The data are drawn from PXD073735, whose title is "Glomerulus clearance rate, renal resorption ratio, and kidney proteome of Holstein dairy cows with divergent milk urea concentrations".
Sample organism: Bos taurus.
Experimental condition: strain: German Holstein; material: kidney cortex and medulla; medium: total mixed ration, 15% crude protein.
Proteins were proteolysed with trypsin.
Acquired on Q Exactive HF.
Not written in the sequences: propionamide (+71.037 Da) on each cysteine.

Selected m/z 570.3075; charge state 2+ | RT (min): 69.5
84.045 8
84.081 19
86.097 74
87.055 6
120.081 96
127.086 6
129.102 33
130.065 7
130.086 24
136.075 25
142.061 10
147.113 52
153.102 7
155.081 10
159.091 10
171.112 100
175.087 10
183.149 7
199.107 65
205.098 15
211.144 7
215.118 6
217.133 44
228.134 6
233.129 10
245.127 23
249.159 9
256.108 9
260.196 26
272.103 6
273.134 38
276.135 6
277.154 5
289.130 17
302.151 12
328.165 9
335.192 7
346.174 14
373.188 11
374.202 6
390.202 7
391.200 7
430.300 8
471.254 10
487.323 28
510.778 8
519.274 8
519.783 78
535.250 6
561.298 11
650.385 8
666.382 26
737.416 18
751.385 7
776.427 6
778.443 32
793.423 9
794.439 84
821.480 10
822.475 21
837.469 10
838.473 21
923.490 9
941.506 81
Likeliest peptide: none found